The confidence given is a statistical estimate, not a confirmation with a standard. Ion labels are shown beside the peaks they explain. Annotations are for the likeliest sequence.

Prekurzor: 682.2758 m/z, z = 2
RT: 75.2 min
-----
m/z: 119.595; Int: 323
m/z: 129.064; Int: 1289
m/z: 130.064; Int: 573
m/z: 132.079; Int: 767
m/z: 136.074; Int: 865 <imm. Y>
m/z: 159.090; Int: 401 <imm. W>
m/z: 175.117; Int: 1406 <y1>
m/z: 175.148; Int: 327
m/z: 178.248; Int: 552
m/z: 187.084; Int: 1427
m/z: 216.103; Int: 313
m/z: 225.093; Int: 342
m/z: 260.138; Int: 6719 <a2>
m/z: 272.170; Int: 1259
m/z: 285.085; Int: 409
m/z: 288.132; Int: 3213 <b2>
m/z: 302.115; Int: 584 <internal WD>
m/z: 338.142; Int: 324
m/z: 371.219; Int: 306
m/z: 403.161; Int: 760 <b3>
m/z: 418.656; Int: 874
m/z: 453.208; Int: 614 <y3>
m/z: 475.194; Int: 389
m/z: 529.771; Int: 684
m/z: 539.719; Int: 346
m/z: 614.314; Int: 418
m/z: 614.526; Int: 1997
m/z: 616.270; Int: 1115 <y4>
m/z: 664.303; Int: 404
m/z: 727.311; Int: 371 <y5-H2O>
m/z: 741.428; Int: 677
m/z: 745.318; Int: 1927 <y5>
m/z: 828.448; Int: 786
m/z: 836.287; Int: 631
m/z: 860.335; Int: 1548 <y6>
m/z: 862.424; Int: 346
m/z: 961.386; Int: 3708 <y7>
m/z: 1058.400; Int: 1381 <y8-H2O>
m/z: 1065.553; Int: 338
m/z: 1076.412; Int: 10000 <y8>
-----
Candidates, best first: {"TWDTDEYYDR": "firm"}
Modified residues: none
Theoretical neutral mass: 1362.5364 Da
Precursor error: +0.5 ppm
Intensity explained: 68%
Bonds covered: 7 of 9
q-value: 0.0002
Precursor neutral mass: 1362.537 Da
Order not fixed by the main ion series: T1-W2, Y8-D9

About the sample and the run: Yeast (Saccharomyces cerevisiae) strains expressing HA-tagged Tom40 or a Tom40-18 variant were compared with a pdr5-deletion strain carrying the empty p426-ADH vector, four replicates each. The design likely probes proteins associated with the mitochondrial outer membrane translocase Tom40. Experimental condition: organism: Saccharomyces cerevisiae. Proteolysis: trypsin. MS/MS fragmentation: HCD.